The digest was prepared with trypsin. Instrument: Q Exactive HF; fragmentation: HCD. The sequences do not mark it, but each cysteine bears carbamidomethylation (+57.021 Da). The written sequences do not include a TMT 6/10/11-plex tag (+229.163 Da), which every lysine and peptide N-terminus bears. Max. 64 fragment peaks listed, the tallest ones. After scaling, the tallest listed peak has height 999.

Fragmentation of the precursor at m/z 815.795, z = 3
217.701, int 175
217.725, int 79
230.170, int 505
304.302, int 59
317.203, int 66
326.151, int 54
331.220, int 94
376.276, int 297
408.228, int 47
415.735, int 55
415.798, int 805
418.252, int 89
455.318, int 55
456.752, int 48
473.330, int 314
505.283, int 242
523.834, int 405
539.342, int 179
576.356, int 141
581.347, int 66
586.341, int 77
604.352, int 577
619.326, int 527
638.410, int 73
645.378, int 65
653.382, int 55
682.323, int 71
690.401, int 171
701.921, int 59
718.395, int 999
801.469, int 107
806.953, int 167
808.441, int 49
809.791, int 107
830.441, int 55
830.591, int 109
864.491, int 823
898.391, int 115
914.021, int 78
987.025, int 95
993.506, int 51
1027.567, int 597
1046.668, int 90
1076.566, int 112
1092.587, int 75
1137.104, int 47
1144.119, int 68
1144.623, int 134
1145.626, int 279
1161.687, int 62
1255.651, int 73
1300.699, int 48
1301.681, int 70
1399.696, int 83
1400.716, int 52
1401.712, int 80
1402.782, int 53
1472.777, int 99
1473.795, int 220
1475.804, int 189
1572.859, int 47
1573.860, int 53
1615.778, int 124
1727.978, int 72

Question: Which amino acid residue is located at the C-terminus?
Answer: That is lysine (K).

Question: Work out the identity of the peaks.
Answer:
mz,ion
718.395,b5
864.491,y11^2+
415.798,y3^2+
619.326,b4
230.170,tag ion
523.834,y5^2+
473.330,y2
376.276,y1
690.401,a5
806.953,y10-H2O^2+
1615.778,b13
830.591,y3
809.791,prec-H2O^3+
987.025,b14^2+
1046.668,y5
914.021,y12^2+
1727.978,y11
682.323,internal PPMLQD
581.347,y6^2+
317.203,b1
645.378,y7^2+
1161.687,y6
701.921,y8^2+
455.318,y2-H2O
326.151,internal PPM

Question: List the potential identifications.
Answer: SSSQVPPMLQDTDKPK
Confidence: confident, 99%
Other candidates: none close
Probable second peptide in the scan: TSSVPEYVYK (2+), giving b2 418.252, b3 505.283, y2 539.342, b4 604.352, y3 638.410, y4 801.469, b6 830.441, b7 993.506, y6 1027.567, y9 1300.699